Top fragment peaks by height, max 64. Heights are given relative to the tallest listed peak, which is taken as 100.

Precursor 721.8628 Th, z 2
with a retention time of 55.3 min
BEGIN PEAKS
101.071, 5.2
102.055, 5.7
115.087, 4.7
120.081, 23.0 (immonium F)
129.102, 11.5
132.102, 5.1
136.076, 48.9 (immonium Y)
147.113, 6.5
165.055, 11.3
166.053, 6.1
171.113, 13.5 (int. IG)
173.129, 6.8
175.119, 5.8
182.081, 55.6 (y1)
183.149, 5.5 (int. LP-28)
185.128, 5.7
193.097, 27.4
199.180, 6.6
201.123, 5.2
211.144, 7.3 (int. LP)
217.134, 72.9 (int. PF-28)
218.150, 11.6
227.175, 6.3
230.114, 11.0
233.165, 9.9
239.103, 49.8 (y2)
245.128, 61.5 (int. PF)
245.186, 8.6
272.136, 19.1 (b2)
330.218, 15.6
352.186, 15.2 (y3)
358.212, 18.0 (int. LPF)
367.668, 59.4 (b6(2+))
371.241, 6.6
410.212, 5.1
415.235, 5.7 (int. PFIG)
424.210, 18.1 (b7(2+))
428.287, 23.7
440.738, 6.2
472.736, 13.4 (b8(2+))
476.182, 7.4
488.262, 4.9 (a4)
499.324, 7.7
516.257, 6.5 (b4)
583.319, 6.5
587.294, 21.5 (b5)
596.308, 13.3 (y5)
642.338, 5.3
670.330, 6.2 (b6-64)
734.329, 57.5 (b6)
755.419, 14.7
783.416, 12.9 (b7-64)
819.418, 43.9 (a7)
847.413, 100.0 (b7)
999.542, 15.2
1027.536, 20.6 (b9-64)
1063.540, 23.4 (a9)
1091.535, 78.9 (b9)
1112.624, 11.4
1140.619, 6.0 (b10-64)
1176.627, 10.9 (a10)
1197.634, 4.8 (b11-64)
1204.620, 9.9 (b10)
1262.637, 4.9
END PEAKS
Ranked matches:
  RDPFAM[+15.9949]LPFIGY, probability 99%
Elemental formula: C69H99N15O17S
Error: +3.2 ppm
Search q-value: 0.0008
Protein: Phosphoenolpyruvate carboxykinase [GTP] (pckG, A3DJE3)
Location: 456-467
Taxon: Acetivibrio thermocellus
Precursor neutral mass: 1441.711 Da
Specificity: one end was not made by the enzyme

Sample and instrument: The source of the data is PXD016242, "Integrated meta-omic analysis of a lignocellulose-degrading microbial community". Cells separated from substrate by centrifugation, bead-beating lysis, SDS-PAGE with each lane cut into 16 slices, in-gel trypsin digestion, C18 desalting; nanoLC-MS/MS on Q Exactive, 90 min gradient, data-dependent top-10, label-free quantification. The sample: organism: SEM1b microbial consortium (Ruminiclostridium thermocellum, Coprothermobacter proteolyticus, Methanothermobacter thermautotrophicus and others); material: cells from culture; medium: spruce cellulose medium; time: 38 h. Protein cleavage by trypsin. Instrument and fragmentation method: Q Exactive, HCD.